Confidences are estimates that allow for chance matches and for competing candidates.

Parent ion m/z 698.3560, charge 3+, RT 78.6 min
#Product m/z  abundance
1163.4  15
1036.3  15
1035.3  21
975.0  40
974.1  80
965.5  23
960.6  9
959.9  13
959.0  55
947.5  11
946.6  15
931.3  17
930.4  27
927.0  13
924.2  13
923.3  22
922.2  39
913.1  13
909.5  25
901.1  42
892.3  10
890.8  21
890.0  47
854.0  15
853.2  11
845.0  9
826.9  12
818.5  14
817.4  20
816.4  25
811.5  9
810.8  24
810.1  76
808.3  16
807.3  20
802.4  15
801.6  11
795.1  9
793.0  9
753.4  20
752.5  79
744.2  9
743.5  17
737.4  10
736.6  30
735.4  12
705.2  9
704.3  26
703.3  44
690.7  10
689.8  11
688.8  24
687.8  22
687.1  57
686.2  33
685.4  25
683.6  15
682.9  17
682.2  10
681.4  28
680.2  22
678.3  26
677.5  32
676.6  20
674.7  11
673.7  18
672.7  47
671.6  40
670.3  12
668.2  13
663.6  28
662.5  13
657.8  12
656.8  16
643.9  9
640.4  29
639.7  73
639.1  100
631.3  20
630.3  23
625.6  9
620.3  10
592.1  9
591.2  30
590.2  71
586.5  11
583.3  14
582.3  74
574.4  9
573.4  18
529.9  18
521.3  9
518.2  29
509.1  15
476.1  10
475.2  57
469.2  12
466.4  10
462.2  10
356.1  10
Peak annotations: 475.2 (y4), 590.2 (y5 +D), 703.3 (y6 +I), 816.4 (y7 +L), 930.4 (y8 +N), 529.9 (y9²⁺ +Q), 586.5 (y10²⁺ +L), 643.9 (y11²⁺ +D), 807.3 (b6), 922.2 (b7 +D), 1035.3 (b8 +L), 518.2 (b8²⁺), 1163.4 (b9 +Q), 582.3 (b9²⁺), 639.1 (b10²⁺ +N), 752.5 (b12²⁺ +LI), 810.1 (b13²⁺ +D), 974.1 (b16²⁺ +SLQ), 476.1 (y4+i), 591.2 (y5+i), 704.3 (y6+i), 923.3 (b7+i), 931.3 (y8+i), 1036.3 (b8+i)
Likeliest peptide: (+57.02)-SYRDDIDLQNLIDSLQK 0.75
Observed mass: 2092.046 Da

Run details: Cleaved with trypsin. Peptide fragmentation: CID. Fragment tolerance: 0.5 m/z.